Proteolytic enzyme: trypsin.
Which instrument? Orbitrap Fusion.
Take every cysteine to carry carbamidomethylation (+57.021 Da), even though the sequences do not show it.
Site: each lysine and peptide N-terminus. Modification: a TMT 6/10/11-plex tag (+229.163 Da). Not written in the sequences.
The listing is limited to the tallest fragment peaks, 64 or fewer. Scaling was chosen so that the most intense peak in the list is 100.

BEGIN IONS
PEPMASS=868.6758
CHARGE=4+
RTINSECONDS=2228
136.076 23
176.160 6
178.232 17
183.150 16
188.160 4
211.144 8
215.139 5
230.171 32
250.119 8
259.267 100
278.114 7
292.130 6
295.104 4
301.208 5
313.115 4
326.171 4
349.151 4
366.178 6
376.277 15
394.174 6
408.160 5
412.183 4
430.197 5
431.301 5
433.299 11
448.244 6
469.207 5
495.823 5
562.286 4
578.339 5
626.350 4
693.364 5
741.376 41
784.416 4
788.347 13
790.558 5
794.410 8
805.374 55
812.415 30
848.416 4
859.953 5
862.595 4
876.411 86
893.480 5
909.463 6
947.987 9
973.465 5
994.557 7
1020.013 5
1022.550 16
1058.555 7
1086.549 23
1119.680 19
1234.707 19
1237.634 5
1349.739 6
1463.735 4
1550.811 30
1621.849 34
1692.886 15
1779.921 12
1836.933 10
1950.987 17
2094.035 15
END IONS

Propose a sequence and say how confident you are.
AM[Oxidation]NQDAPIYQGSGGGSAASNDDEEAKGK (99%)

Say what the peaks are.
876.411 is b6, 805.374 is b5, 741.376 is b5-CH4SO, 1621.849 is y11, 230.171 is cleaved tag, 812.415 is b6-CH4SO, 1550.811 is y10, 1086.549 is b8, 136.076 is Y immonium, 1119.680 is y6, 1234.707 is y7, 1950.987 is y16, 1022.550 is b8-CH4SO, 183.150 is internal PI-CO, 1692.886 is y12, 376.277 is y1, 788.347 is b5-NH3, 1779.921 is y13, 433.299 is y2, 1836.933 is y14, 211.144 is internal PI, 1058.555 is a8, 909.463 is b7-CH4SO, 448.244 is b2, 292.130 is internal YQ, 1349.739 is y8, 301.208 is b1, 973.465 is b7, 495.823 is y5 2+, 431.301 is y4 2+, 790.558 is y3, 349.151 is internal YQG, 626.350 is b4-CH4SO, 412.183 is internal QDAP, 562.286 is b3, 848.416 is a6

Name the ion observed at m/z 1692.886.
m/z 1692.886 is y12: the last 12 residues (AASNDDEEAKGK), charge 1+.

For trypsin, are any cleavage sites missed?
The number of missed sites is 1: after K26.